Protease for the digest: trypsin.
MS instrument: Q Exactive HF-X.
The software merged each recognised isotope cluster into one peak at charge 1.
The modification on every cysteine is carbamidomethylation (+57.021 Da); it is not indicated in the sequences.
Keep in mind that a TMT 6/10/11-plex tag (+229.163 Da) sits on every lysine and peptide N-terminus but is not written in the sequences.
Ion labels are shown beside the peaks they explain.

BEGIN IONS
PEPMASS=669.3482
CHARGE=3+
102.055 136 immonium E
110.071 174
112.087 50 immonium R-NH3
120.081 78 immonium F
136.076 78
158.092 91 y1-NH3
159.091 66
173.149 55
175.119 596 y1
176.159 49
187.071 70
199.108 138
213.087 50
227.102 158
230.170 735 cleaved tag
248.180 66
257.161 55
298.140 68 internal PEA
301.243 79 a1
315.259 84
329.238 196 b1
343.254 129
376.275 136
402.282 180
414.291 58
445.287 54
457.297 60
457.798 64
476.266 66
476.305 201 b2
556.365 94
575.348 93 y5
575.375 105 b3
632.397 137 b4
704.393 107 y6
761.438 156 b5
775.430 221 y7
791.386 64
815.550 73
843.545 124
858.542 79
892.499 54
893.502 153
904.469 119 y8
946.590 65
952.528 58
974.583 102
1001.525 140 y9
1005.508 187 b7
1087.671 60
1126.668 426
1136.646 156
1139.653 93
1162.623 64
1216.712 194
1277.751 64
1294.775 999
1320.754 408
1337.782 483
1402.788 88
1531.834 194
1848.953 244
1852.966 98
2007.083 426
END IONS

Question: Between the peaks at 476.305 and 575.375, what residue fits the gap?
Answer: With a residue mass of 99.068, valine (V) matches the gap of 99.070.

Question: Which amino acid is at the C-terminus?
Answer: The residue is arginine (R).

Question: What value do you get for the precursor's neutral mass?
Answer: Mass (neutral) 2005.023 Da, computed as (m/z − 1.00728) × 3.

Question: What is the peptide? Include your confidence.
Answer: VFVGEEDPEAESVTLR
Reliability: 0.99

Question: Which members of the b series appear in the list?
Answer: b1, b2, b3, b4, b5 and b7.

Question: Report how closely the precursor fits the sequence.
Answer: Error +1.0 ppm vs. calculated m/z 669.3475.

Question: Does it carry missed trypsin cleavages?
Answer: None present.